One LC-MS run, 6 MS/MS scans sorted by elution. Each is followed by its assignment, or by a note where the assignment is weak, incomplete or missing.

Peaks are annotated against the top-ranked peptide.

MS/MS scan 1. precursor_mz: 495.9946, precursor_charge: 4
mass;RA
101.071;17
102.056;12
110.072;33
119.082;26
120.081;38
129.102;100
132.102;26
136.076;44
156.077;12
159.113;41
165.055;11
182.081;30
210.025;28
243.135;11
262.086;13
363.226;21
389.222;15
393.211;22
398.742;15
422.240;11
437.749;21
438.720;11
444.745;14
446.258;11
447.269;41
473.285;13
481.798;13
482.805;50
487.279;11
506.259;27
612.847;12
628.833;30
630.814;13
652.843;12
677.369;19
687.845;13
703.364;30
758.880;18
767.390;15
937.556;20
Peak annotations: 101.071 Q immonium, 110.072 H immonium, 132.102 y1, 262.086 b2, 652.843 y11^2, 703.364 y12^2, 758.880 y13-NH3^2, 767.390 y13^2, 937.556 y8
Top candidate: TC(cam)SVQTDN(deam)HPKTSRVHL
Match probability: 85%
Modified residues: carbamidomethylation on C2 and deamidation on N8
Chemical formula: C81H133N27O29S
Theoretical neutral mass: 1979.9483 Da
Precursor mass error: +0.5 ppm

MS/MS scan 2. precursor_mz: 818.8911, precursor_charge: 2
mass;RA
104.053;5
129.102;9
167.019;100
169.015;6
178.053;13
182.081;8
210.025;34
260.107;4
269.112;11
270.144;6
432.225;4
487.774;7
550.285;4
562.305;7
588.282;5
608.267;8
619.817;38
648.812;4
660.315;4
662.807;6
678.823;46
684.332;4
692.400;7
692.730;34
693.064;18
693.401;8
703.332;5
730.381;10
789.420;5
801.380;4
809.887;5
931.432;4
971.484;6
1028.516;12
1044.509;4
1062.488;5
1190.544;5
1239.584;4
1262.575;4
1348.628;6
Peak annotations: 182.081 y1, 269.112 y2, 270.144 b3-H2O, 608.267 y7, 648.812 b15^2, 684.332 b16^2, 730.381 b7, 809.887 prec-NH3^2, 971.484 b10, 1028.516 b11, 1062.488 y12, 1190.544 y13, 1239.584 b14, 1348.628 y15
Top candidate: SSISAQRSPGGPGGGASY at M+1
Match probability: 99%
Modified residues: none
Chemical formula: C67H106N22O26
Theoretical neutral mass: 1634.7649 Da

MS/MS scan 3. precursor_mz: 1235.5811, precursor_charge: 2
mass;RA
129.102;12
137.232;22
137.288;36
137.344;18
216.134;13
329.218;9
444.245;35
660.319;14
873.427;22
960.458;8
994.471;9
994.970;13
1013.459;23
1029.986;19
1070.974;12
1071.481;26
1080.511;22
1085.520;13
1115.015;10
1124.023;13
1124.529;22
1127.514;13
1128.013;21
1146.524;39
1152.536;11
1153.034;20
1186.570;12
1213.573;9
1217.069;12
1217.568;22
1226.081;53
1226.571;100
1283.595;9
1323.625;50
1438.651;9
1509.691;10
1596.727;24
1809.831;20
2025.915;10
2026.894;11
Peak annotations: 216.134 b2, 329.218 b3, 444.245 b4, 660.319 b6, 873.427 b9, 960.458 b10, 994.471 b20^2, 994.970 b20^2 13C, 1013.459 y21^2, 1029.986 b21^2, 1070.974 y22^2, 1071.481 y22^2 13C, 1080.511 b22^2, 1085.520 y11, 1115.015 b23-H2O^2, 1124.023 b23^2, 1124.529 b23^2 13C, 1127.514 y23^2, 1128.013 y23^2 13C, 1146.524 b12, 1152.536 b24^2, 1153.034 b24^2 13C, 1186.570 y12, 1226.081 prec-H2O^2, 1226.571 prec-NH3^2, 1283.595 b13, 1323.625 y13, 1438.651 y14, 1509.691 y15, 1596.727 y16, 1809.831 y19, 2025.915 y21
Top candidate: SKIDSEGGVSAN(deam)HTSRATSTATSGF at M+1
Match probability: 90%
Modified residues: deamidation on N12
Chemical formula: C100H161N31O42
Theoretical neutral mass: 2468.1415 Da

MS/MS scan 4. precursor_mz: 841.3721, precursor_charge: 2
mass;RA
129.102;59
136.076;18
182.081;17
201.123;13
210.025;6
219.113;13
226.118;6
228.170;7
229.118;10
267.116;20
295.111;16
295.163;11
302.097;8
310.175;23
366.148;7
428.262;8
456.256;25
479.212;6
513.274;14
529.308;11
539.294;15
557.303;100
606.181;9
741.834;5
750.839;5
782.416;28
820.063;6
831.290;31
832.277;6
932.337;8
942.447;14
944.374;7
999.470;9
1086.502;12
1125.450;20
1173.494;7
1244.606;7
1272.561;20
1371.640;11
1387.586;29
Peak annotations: 136.076 Y immonium, 182.081 y1, 201.123 internal DL-CO, 226.118 internal PQ, 229.118 internal DL, 295.163 y2, 302.097 internal GED, 428.262 a4, 456.256 b4, 529.308 a5, 539.294 b5-H2O, 557.303 b5, 741.834 b14-H2O^2, 750.839 b14^2, 782.416 b7, 942.447 b8, 999.470 b9, 1086.502 b10, 1125.450 y10, 1272.561 b12, 1387.586 b13
Top candidate: DRALTPQC(cam)GSGEDLY
Match probability: 90%
Modified residues: carbamidomethylation on C8
Chemical formula: C69H108N20O27S
Theoretical neutral mass: 1680.7413 Da
Precursor mass error: -7.0 ppm
Specificity: one end was not made by the enzyme

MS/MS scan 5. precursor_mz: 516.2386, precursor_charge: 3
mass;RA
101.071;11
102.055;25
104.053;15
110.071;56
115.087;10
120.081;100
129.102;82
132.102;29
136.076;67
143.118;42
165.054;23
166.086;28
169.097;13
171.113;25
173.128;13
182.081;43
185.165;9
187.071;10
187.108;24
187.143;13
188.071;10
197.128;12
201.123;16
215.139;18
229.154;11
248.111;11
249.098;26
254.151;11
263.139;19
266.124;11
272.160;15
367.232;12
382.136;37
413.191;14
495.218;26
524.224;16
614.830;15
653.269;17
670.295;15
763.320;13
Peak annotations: 101.071 a1, 102.055 E immonium, 110.071 H immonium, 120.081 F immonium, 136.076 Y immonium, 173.128 internal IS-CO, 182.081 y1, 201.123 internal IS, 248.111 b2-H2O, 249.098 b2-NH3, 266.124 b2, 382.136 internal DEH, 413.191 b3, 495.218 internal LDEH, 524.224 b4-NH3, 653.269 b5-NH3, 670.295 b5, 763.320 y6
Top candidate: QHFQELDEHISY at M+1
Match probability: 90%
Modified residues: none
Chemical formula: C69H96N18O23
Theoretical neutral mass: 1544.6896 Da

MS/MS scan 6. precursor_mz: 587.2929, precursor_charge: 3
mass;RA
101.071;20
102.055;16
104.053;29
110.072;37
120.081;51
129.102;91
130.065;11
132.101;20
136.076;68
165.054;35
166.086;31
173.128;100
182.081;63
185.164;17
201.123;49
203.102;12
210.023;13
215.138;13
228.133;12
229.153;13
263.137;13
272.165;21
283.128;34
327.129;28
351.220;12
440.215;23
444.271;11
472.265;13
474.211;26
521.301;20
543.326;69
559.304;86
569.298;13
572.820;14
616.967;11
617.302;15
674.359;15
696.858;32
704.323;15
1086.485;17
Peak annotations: 102.055 E immonium, 104.053 M immonium, 132.101 y1, 136.076 Y immonium, 272.165 y5^2, 543.326 y5, 674.359 y6
Top candidate: KYDPPLEDGAMPSARL
Match probability: 60%

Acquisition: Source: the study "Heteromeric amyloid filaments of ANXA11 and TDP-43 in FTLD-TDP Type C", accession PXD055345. The sample analysed here came from Homo sapiens. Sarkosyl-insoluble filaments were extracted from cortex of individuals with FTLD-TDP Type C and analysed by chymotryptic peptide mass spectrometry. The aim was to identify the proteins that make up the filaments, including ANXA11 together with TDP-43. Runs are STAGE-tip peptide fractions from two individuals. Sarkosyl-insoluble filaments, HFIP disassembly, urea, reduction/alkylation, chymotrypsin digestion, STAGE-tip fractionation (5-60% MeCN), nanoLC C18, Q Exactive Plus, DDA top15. The sample: material: prefrontal cortex, sarkosyl-insoluble filament extract; clinical group: FTLD-TDP type C; extract: sarkosyl-insoluble, chymotrypsin digest; fraction: 2. Proteins were digested with chymotrypsin. The mass spectrometer used was Q Exactive Plus, with HCD as the fragmentation method.